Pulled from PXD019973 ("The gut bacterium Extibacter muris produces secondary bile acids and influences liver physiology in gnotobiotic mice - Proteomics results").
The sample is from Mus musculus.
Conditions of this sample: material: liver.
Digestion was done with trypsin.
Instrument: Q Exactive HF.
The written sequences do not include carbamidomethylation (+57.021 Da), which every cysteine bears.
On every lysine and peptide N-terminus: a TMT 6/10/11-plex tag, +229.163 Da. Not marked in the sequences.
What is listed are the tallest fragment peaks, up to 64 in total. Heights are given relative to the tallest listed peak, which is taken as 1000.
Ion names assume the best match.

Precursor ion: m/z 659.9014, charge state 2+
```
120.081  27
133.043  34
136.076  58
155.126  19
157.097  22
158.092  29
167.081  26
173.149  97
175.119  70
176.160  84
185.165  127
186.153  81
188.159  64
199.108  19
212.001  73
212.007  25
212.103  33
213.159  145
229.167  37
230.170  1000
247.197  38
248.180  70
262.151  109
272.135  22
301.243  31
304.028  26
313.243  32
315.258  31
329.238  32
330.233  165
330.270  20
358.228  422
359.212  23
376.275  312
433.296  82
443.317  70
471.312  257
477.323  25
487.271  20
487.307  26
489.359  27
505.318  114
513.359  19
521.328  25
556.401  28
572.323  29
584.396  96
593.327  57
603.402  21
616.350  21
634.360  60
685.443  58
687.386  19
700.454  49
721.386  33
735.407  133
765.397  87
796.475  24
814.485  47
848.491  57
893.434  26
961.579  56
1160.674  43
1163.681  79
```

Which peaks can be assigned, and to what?
y1 +K 376.275, y2 +E 505.318, y3 +E 634.360, y4 +T 735.407, y5 +I 848.491, y6 +L 961.579, b1 +Q 358.228, b2 +L 471.312, b3 +I 584.396, b4 +T 685.443, b5 +E 814.485, y2-H2O 487.307, y3-H2O 616.350, b5-H2O 796.475, a1 330.233, a2 443.317, a3 556.401, tag ion 230.170

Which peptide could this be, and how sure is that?
QLITEEK
Conf.: confident

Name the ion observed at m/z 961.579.
Assignment for m/z 961.579: y6, i.e. the last 6 residues (LITEEK), charge 1+.

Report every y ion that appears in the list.
y1, y2, y3, y4, y5 and y6.